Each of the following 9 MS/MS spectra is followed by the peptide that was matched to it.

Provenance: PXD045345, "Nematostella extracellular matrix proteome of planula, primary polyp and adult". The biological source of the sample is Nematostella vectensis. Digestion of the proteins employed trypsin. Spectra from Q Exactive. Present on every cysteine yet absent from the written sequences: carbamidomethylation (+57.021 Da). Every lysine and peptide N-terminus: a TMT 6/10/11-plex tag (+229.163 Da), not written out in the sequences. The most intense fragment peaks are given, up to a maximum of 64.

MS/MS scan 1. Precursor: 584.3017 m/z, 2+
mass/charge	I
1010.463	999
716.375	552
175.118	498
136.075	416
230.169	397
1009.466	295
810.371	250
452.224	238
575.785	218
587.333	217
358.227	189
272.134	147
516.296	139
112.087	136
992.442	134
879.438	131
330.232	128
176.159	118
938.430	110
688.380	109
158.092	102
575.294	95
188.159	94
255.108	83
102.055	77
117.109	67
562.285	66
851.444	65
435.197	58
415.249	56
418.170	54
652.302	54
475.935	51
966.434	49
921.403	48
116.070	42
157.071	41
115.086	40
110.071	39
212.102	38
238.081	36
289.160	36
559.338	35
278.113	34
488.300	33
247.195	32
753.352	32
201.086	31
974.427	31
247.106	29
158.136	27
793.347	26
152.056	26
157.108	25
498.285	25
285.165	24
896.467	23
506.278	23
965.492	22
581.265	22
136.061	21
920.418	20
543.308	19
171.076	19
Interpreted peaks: 175.118 is y1 +R; 289.160 is y2 +N; 452.224 is y3 +Y; 581.265 is y4 +E; 652.302 is y5 +A; 753.352 is y6 +T; 810.371 is y7 +G; 358.227 is b1 +Q; 415.249 is b2 +G; 516.296 is b3 +T; 587.333 is b4 +A; 716.375 is b5 +E; 879.438 is b6 +Y; 157.108 is y1-H2O; 158.092 is y1-NH3; 272.134 is y2-NH3; 435.197 is y3-NH3; 793.347 is y7-NH3; 498.285 is b3-H2O; 330.232 is a1; 488.300 is a3; 559.338 is a4; 688.380 is a5; 851.444 is a6; 575.294 is prec-H2O++; 575.785 is prec-NH3++; 201.086 is internal-AE; 278.113 is internal-YN; 102.055 is imm. E; 112.087 is imm. R-NH3; 136.075 is imm. Y; 230.169 is whole tag
Likeliest peptide: QGTAEYNR
Estimated probability: 0.99
Next best: none found

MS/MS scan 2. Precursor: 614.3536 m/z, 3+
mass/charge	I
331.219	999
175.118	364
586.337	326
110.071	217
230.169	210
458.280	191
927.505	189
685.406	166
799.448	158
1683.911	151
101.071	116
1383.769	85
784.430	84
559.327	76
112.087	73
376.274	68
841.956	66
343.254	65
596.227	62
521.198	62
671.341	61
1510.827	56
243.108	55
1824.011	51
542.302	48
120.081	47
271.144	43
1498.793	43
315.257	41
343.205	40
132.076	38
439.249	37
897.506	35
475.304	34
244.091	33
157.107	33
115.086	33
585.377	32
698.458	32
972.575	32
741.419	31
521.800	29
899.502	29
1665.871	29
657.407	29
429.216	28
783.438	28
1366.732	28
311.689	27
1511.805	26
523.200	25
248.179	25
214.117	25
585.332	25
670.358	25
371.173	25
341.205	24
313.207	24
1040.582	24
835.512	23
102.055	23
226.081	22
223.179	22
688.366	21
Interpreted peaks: 175.118 is y1 +R; 331.219 is y2 +R; 559.327 is y4 +LD; 688.366 is y5 +E; 521.800 is y8++ +QLL; 1383.769 is y11 +QVN; 1498.793 is y12 +D; 343.254 is b1 +I; 458.280 is b2 +D; 586.337 is b3 +Q; 685.406 is b4 +V; 799.448 is b5 +N; 927.505 is b6 +Q; 1040.582 is b7 +L; 1510.827 is b11; 157.107 is y1-H2O; 313.207 is y2-H2O; 429.216 is y3-NH3; 542.302 is y4-NH3; 670.358 is y5-H2O; 671.341 is y5-NH3; 783.438 is y6-H2O; 784.430 is y6-NH3; 897.506 is y7-NH3; 1366.732 is y11-NH3; 315.257 is a1; 657.407 is a4; 214.117 is internal-VN; 243.108 is internal-NQ; 244.091 is internal-DQ; 101.071 is imm. Q; 102.055 is imm. E; 112.087 is imm. R-NH3; 230.169 is whole tag
Likeliest peptide: IDQVNQLLELDRR
Estimated probability: 0.99
Next best: none found

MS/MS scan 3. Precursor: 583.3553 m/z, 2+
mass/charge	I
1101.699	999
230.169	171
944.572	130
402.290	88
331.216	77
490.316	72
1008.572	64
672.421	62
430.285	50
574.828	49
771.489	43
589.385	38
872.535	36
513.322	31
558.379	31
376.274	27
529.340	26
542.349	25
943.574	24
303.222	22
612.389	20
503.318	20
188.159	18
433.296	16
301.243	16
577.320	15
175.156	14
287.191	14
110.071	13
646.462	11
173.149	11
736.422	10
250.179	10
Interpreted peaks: 376.274 is y1 +K; 433.296 is y2 +G; 490.316 is y3 +G; 589.385 is y4 +V; 736.422 is y5 +M[+15.9949]; 331.216 is b1 +T; 430.285 is b2 +V; 577.320 is b3 +M[+15.9949]; 672.421 is y5-CH4SO; 771.489 is y6-CH4SO; 513.322 is b3-CH4SO; 612.389 is b4-CH4SO; 303.222 is a1; 402.290 is a2; 230.169 is whole tag
Likeliest peptide: TVM[+15.9949]VGGK
Estimated probability: 0.99
Next best: none found

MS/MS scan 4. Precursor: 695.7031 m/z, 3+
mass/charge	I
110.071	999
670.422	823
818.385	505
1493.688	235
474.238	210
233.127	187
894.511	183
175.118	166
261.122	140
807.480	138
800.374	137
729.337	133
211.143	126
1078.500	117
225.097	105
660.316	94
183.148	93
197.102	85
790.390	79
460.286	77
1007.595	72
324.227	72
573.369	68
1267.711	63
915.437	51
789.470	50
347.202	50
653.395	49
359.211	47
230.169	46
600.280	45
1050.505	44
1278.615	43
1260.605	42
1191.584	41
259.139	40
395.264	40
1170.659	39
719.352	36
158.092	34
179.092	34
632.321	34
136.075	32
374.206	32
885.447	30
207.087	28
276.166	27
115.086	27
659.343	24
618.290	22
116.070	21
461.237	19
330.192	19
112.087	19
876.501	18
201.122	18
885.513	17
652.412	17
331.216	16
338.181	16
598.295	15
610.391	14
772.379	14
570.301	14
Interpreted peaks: 175.118 is y1 +R; 276.166 is y2 +T; 347.202 is y3 +A; 460.286 is y4 +L; 573.369 is y5 +L; 670.422 is y6 +P; 807.480 is y7 +H; 894.511 is y8 +S; 1007.595 is y9 +L; 1170.659 is y10 +Y; 1267.711 is y11 +P; 359.211 is b1 +E; 474.238 is b2 +D; 660.316 is b3 +W; 818.385 is b5 +SA; 915.437 is b6 +P; 1078.500 is b7 +Y; 1191.584 is b8 +L; 1278.615 is b9 +S; 158.092 is y1-NH3; 259.139 is y2-NH3; 652.412 is y6-H2O; 653.395 is y6-NH3; 789.470 is y7-H2O; 876.501 is y8-H2O; 729.337 is b4-H2O; 800.374 is b5-H2O; 1260.605 is b9-H2O; 331.216 is a1; 632.321 is a3; 790.390 is a5; 1050.505 is a7; 183.148 is internal-PL-CO; 197.102 is internal-SH-CO; 201.122 is internal-LS; 207.087 is internal-SH-H2O; 211.143 is internal-PL; 225.097 is internal-SH; 233.127 is internal-PY-CO; 261.122 is internal-PY; 324.227 is internal-PLL; 338.181 is internal-LSH; 374.206 is internal-PYL; 395.264 is internal-PLLA; 461.237 is internal-PYLS; 598.295 is internal-PYLSH; 110.071 is imm. H; 112.087 is imm. R-NH3; 136.075 is imm. Y; 230.169 is whole tag
Likeliest peptide: EDWSAPYLSHPLLATR
Estimated probability: 0.99
Next best: none found

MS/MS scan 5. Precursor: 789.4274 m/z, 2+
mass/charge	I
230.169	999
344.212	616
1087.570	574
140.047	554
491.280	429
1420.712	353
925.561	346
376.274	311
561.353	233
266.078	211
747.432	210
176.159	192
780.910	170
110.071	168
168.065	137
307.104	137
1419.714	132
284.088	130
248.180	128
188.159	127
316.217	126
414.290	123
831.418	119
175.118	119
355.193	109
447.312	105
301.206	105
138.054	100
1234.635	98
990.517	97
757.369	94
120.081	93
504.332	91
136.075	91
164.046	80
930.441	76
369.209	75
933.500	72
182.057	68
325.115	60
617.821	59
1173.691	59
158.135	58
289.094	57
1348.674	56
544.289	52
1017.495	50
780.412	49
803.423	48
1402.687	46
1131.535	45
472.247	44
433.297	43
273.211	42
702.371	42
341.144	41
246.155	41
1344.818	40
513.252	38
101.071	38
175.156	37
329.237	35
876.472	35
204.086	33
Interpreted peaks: 376.274 is y1 +K; 447.312 is y2 +A; 504.332 is y3 +G; 561.353 is y4 +G; 747.432 is y5 +W; 876.472 is y6 +E; 933.500 is y7 +G; 990.517 is y8 +G; 1087.570 is y9 +P; 544.289 is y9++; 1234.635 is y10 +F; 617.821 is y10++; 344.212 is b1 +N; 491.280 is b2 +F; 702.371 is b5 +PGG; 831.418 is b6 +E; 1017.495 is b7 +W; 1131.535 is b9 +GG; 316.217 is a1; 803.423 is a6; 780.412 is prec-H2O++; 780.910 is prec-NH3++; 341.144 is internal-PGGE; 120.081 is imm. F; 230.169 is whole tag
Likeliest peptide: NFPGGEWGGAK
Estimated probability: 0.99
Next best: none found

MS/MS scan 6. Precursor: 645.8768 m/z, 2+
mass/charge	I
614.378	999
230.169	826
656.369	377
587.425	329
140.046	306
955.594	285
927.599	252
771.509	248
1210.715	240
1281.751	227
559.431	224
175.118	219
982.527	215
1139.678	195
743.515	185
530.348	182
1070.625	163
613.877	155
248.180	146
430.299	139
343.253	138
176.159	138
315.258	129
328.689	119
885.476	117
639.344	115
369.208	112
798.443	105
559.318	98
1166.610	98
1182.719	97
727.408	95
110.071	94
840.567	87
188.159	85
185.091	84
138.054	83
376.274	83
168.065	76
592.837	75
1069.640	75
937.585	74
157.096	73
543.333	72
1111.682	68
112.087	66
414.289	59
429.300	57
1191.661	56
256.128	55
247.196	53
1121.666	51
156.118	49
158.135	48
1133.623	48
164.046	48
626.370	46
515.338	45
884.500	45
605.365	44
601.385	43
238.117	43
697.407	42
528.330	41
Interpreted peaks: 376.274 is y1 +K; 530.348 is y3 +PG; 601.385 is y4 +A; 343.253 is b1 +I; 414.289 is b2 +A; 543.333 is b3 +E; 884.500 is y7-CH4SO; 626.370 is b4-CH4SO; 697.407 is b5-CH4SO; 315.258 is a1; 515.338 is a3; 613.877 is prec-CH4SO++; 230.169 is whole tag
Likeliest peptide: IAEM[+15.9949]APGK
Estimated probability: 0.90
Next best: none found

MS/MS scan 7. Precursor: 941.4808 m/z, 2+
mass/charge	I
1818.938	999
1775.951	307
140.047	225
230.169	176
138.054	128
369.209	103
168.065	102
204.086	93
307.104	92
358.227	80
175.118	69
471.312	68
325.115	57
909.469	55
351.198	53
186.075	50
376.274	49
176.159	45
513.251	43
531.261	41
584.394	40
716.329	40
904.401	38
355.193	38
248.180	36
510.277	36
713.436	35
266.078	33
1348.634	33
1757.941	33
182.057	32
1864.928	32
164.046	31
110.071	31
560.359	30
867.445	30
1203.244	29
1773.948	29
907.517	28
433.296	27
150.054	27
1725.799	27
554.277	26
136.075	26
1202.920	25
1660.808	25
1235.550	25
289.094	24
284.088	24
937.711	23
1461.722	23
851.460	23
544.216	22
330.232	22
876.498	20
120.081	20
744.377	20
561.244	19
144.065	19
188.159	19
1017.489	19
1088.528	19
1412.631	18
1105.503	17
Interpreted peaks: 175.118 is y1 +R; 561.244 is y4 +PCE; 358.227 is b1 +Q; 471.312 is b2 +I; 584.394 is b3 +I; 713.436 is b4 +E; 876.498 is b5 +Y; 544.216 is y4-NH3; 1105.503 is y9-CH4SO; 330.232 is a1; 909.469 is prec-CH4SO++; 136.075 is imm. Y; 230.169 is whole tag
Likeliest peptide: QIIEYLGM[+15.9949]QPCER
Estimated probability: 0.90
Next best: none found

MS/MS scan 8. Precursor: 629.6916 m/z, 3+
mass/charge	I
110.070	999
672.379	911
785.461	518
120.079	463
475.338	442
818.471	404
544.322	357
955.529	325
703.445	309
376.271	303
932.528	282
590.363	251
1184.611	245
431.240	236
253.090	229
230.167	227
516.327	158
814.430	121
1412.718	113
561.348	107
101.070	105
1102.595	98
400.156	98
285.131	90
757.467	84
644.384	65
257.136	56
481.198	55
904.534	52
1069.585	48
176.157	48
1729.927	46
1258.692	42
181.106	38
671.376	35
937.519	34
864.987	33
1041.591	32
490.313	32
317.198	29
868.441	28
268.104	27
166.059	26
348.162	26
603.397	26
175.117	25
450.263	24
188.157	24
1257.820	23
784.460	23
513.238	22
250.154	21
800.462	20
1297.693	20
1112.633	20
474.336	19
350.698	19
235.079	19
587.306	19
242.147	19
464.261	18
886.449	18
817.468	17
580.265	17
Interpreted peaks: 376.271 is y1 +K; 475.338 is y2 +V; 590.363 is y3 +D; 703.445 is y4 +L; 818.471 is y5 +D; 955.529 is y6 +H; 1102.595 is y7 +F; 317.198 is b1 +S; 431.240 is b2 +N; 544.322 is b3 +I; 672.379 is b4 +Q; 785.461 is b5 +I; 932.528 is b6 +F; 1069.585 is b7 +H; 1184.611 is b8 +D; 1297.693 is b9 +L; 1412.718 is b10 +D; 800.462 is y5-H2O; 937.519 is y6-H2O; 516.327 is a3; 644.384 is a4; 757.467 is a5; 904.534 is a6; 1041.591 is a7; 242.147 is internal-IQ; 253.090 is internal-HD; 257.136 is internal-FH-CO; 285.131 is internal-FH; 400.156 is internal-FHD; 481.198 is internal-HDLD; 513.238 is internal-IFHD; 101.070 is imm. Q; 110.070 is imm. H; 120.079 is imm. F; 230.167 is whole tag
Likeliest peptide: SNIQIFHDLDVK
Estimated probability: 0.99
Next best: none found

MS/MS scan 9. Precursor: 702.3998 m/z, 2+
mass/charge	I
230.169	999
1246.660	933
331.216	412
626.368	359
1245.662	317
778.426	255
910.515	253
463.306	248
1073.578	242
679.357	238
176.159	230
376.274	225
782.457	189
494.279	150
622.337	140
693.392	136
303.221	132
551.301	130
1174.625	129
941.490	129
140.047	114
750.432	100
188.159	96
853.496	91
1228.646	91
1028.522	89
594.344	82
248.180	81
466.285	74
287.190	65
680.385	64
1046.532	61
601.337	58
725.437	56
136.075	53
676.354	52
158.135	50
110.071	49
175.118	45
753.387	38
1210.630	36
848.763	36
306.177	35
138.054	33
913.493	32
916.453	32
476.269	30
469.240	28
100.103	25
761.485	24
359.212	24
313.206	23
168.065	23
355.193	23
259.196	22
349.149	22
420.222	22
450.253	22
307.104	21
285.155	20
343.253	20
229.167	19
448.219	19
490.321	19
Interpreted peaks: 376.274 is y1 +K; 463.306 is y2 +S; 626.368 is y3 +Y; 725.437 is y4 +V; 782.457 is y5 +G; 853.496 is y6 +A; 910.515 is y7 +G; 1073.578 is y8 +Y; 331.216 is b1 +T; 494.279 is b2 +Y; 551.301 is b3 +G; 622.337 is b4 +A; 679.357 is b5 +G; 778.426 is b6 +V; 941.490 is b7 +Y; 1028.522 is b8 +S; 476.269 is b2-H2O; 303.221 is a1; 466.285 is a2; 594.344 is a4; 750.432 is a6; 913.493 is a7; 693.392 is prec-H2O++; 285.155 is internal-GAGV; 349.149 is internal-YGAG; 136.075 is imm. Y; 230.169 is whole tag
Likeliest peptide: TYGAGVYSK
Estimated probability: 0.99
Next best: none found